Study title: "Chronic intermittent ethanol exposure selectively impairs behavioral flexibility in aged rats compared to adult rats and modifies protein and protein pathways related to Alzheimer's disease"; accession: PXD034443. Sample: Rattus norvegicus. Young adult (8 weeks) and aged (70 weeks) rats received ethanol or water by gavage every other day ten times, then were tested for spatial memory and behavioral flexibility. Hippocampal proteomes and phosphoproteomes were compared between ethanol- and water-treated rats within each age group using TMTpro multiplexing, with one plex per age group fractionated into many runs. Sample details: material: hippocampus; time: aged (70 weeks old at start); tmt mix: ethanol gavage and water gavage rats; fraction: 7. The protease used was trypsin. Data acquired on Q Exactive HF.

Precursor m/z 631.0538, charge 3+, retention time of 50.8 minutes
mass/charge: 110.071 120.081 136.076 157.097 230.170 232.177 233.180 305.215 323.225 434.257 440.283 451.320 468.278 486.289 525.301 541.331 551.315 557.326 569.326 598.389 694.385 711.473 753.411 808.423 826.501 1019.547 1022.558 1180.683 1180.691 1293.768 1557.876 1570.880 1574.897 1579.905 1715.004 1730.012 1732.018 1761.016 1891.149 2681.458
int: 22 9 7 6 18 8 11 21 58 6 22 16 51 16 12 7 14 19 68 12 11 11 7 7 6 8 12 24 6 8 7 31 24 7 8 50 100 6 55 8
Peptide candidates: {"[TMTpro]-EK[TMTpro]AQDIFK[TMTpro]": "60%", "[TMTpro]-EK[TMTpro]AQDLFK[TMTpro]": "30%"}
These differ only by I and L, which have the same mass.
Fragment assignments, assuming the first: 120.081 is immonium F, 305.215 is whole tag, 434.257 is b1, 451.320 is y1, 598.389 is y2, 711.473 is y3, 826.501 is y4, 1180.683 is b5, 1293.768 is b6, 1891.149 is prec